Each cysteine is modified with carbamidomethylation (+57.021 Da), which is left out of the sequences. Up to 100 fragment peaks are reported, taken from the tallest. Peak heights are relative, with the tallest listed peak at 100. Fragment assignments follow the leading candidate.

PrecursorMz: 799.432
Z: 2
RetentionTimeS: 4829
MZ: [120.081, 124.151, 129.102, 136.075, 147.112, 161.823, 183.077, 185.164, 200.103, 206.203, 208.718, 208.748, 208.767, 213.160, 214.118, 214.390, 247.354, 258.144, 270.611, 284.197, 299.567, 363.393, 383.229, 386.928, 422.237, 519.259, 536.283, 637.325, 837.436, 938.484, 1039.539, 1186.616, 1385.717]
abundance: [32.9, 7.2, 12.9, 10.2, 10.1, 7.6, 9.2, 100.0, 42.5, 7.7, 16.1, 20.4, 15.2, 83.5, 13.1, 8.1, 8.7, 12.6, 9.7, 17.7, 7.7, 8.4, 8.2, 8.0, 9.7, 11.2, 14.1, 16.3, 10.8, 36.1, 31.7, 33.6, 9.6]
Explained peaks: 185.164 is a2; 213.160 is b2; 200.103 is int(AQ); 938.484 is y8; 1186.616 is y10; 120.081 is imm(F); 1039.539 is y9; 284.197 is b3; 637.325 is y5; 536.283 is y4; 129.102 is y1-H2O; 258.144 is y2-NH3; 519.259 is y4-NH3; 837.436 is y7; 147.112 is y1; 422.237 is y3; 1385.717 is y12
Candidate: LVAQFTTSLTNFQK
Assignment confidence: 99%
PTMs: none | Formula: C73H116N18O22 | Share of listed intensity explained: 75% | Cleavages seen: 10 of 13 | Protein: Syntaxin-7 (STX7, A0ABI7XL53) | Protein positions: 120-133 | Species: Felis catus

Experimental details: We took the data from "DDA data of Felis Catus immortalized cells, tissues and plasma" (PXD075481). Taxon: Felis catus. The sample: material: brain tissue; health: healthy. The peptides result from digestion with trypsin. The measurements used Q Exactive HF as the mass spectrometer and HCD for fragmentation.